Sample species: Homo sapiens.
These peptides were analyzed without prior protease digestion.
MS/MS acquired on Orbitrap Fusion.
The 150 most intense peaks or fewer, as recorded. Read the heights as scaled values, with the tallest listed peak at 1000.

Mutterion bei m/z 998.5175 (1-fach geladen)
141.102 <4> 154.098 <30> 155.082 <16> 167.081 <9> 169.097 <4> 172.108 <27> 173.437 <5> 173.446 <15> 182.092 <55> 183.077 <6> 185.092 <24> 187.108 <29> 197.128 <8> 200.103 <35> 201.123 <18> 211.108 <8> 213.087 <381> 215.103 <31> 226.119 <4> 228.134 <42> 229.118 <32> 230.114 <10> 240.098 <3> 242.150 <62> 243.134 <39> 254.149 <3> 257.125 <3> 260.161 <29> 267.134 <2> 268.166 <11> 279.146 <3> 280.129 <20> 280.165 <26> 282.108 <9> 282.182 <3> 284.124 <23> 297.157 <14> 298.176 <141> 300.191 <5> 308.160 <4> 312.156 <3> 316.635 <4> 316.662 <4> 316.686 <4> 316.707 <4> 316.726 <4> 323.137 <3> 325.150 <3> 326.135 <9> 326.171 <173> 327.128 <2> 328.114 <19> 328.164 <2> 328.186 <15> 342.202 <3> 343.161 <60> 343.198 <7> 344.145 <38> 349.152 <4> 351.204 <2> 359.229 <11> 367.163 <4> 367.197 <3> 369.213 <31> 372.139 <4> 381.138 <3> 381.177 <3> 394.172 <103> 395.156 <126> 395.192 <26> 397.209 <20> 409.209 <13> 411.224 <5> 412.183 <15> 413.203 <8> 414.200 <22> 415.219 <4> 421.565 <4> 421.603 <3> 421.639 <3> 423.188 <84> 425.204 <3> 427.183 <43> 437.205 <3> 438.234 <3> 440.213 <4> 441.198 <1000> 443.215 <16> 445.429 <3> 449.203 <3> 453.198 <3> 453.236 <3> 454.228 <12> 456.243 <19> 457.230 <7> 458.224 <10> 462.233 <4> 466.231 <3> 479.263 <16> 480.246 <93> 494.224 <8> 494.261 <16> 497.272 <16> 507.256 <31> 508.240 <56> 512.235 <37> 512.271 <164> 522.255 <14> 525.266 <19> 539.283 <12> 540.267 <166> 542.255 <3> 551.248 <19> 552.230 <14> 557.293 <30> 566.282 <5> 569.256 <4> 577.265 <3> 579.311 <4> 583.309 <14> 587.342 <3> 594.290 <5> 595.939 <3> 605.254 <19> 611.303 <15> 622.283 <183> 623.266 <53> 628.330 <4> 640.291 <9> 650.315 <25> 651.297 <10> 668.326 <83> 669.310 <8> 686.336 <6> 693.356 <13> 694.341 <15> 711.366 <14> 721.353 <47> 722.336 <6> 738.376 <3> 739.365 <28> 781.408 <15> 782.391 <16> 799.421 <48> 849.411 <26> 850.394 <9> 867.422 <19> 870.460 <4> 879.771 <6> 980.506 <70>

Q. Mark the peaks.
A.
m/z 260.161: y2 +QL
m/z 359.229: y3 +V
m/z 587.342: y5 +ID
m/z 799.421: y7 +PD
m/z 870.460: y8 +A
m/z 200.103: b2 +QA
m/z 297.157: b3 +P
m/z 412.183: b4 +D
m/z 525.266: b5 +I
m/z 640.291: b6 +D
m/z 739.365: b7 +V
m/z 867.422: b8 +Q
m/z 242.150: y2-H2O
m/z 456.243: y4-H2O
m/z 457.230: y4-NH3
m/z 781.408: y7-H2O
m/z 782.391: y7-NH3
m/z 394.172: b4-H2O
m/z 395.156: b4-NH3
m/z 507.256: b5-H2O
m/z 508.240: b5-NH3
m/z 622.283: b6-H2O
m/z 623.266: b6-NH3
m/z 721.353: b7-H2O
m/z 722.336: b7-NH3
m/z 849.411: b8-H2O
m/z 850.394: b8-NH3
m/z 172.108: a2
m/z 497.272: a5
m/z 711.366: a7
m/z 980.506: precursor-H2O
m/z 284.124: int APD
m/z 326.171: int PDI
m/z 328.186: int IDV
m/z 343.161: int DVQ
m/z 344.145: int DID
m/z 397.209: int APDI
m/z 441.198: int PDID
m/z 443.215: int DIDV
m/z 540.267: int PDIDV
m/z 668.326: int PDIDVQ

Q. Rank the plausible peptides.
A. {"QAPDIDVQL": "99%"}